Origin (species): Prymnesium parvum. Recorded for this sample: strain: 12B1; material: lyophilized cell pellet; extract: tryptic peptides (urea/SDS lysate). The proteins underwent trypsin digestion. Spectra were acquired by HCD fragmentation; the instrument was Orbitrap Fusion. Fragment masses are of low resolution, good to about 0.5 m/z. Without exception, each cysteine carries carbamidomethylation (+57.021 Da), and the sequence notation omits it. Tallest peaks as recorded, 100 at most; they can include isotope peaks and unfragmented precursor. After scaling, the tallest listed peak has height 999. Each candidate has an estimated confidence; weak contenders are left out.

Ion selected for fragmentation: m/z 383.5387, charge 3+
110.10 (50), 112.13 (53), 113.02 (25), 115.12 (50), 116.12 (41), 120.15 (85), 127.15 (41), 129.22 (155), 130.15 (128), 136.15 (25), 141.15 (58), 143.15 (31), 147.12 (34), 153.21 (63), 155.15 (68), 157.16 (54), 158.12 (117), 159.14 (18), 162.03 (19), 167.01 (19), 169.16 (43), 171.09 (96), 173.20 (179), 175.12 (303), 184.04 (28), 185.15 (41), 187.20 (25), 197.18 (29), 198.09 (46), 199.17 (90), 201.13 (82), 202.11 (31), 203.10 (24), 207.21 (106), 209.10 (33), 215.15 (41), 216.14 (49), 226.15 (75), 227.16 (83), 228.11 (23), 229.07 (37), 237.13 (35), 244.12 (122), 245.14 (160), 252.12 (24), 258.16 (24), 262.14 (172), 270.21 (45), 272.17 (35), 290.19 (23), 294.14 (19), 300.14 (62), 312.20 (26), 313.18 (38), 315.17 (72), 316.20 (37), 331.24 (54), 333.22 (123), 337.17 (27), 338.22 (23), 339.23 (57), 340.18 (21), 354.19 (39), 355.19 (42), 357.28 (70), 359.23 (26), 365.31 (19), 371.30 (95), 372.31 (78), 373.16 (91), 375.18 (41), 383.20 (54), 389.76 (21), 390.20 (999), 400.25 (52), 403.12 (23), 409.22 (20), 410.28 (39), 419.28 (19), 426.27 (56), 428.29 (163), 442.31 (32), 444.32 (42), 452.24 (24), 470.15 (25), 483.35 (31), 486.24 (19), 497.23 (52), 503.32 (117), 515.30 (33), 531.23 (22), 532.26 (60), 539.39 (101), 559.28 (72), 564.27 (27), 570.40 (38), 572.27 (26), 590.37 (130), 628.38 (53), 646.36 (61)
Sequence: KDLAMSLGASR, 99%
Mods: none; Monoisotopic mass: 1147.6019 Da; Explained intensity: 43%; Backbone bonds with an ion: 9 of 10; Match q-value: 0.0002; From protein: Enoyl reductase (ER) domain-containing protein (AB1Y20_020016, A0AB34JWU6); Residues: 217-227; Neutral mass: 1147.594 Da
Explained peaks: [(390.20, "y4"), (175.12, "y1"), (262.14, "y2"), (428.29, "b4"), (245.14, "y2-NH3"), (590.37, "y6"), (333.22, "y3"), (244.12, "b2"), (158.12, "y1-NH3"), (503.32, "y5"), (371.30, "b7-H2O++"), (373.16, "y4-NH3"), (227.16, "b2-NH3"), (559.28, "b5"), (357.28, "b3"), (646.36, "b6")]